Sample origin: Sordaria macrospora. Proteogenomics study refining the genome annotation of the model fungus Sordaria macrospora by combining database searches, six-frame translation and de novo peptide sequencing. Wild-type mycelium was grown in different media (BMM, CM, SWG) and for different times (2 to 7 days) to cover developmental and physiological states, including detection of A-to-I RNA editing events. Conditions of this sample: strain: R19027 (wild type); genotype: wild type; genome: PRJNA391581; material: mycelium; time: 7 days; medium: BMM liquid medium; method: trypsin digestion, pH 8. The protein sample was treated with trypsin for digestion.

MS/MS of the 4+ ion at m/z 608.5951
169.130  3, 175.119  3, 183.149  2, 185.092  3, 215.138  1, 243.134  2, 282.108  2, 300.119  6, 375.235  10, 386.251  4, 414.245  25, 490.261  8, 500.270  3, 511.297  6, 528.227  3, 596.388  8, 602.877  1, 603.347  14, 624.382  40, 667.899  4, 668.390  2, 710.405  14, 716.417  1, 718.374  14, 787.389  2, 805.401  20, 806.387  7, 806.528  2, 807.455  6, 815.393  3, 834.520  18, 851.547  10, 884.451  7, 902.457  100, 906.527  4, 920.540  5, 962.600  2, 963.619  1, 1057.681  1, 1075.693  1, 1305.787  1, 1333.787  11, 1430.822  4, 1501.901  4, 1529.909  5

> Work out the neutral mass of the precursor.
2430.351 Da; that is (m/z − 1.00728) times 4.

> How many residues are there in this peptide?
The peptide is 22 residues long.

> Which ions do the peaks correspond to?
175.119 y1 +R, 375.235 y3 +IS, 490.261 y4 +D, 603.347 y5 +I, 718.374 y6 +D, 805.401 y7 +S, 902.457 y8 +P, 414.245 b4, 511.297 b5 +P, 624.382 b6 +L, 834.520 b8 +PL, 962.600 b9 +K, 1075.693 b10 +L, 602.877 b11++ +E, 1333.787 b12 +E, 1430.822 b13 +P, 1529.909 b14 +V, 787.389 y7-H2O, 884.451 y8-H2O, 1057.681 b10-H2O, 386.251 a4, 596.388 a6, 806.528 a8, 1305.787 a12, 1501.901 a14, 185.092 internal PS, 215.138 internal LE-CO, 243.134 internal LE, 282.108 internal PSD-H2O, 300.119 internal PSD, 500.270 internal KLEE, 528.227 internal PSDID, 710.405 internal PLKLEE

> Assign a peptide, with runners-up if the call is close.
RGSIPLPLKLEEPVPSDIDISR - 99%

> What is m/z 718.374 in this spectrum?
The ion y6 accounts for m/z 718.374: the last 6 residues (DIDISR), charge 1+.

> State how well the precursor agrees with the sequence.
Taking 608.5943 as the calculated m/z, the error equals +1.3 ppm.

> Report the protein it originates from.
C-1-tetrahydrofolate synthase, cytoplasmic (SMACR_06300, A0A8S9A023), residues 506 to 527.